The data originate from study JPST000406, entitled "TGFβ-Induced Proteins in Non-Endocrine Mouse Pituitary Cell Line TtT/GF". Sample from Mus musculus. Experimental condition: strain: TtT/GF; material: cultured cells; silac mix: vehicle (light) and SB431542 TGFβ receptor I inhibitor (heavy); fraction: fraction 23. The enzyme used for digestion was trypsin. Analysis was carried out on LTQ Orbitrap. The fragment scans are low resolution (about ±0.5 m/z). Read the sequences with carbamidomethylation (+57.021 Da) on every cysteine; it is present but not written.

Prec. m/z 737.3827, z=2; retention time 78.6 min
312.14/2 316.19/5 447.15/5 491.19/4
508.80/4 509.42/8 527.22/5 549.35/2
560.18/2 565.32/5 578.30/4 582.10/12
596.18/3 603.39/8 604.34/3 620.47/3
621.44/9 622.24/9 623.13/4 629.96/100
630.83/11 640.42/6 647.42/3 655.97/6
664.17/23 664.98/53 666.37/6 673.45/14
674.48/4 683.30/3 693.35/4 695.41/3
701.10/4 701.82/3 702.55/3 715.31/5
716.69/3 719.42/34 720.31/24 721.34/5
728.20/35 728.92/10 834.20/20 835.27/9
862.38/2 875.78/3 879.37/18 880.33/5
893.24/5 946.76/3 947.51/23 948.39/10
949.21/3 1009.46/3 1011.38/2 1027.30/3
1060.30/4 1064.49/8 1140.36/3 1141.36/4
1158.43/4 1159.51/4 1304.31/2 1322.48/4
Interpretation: AGSPTLLNCLMYK(+6)
Certainty: almost certain
Mods: a heavy SILAC label on K13; Mass error: +3.1 ppm; Matched intensity: 43%; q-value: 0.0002; Protein match: Dolichyl-diphosphooligosaccharide--protein glycosyltransferase subunit STT3B (Stt3b, Q3TDQ1); Residues: 704-716
Fragment annotation: 316.19 -> y2, 447.15 -> y3, 560.18 -> y4, 834.20 -> y6, 947.51 -> y7, 629.96 -> y10 2+, 673.45 -> y11 2+, 527.22 -> b6, 640.42 -> b7, 1158.43 -> b11, 622.24 -> b7-H2O, 1009.46 -> b10-H2O, 728.20 -> p-H2O 2+, 623.13 -> b7-H2O 13C, 835.27 -> y6 13C, 948.39 -> y7 13C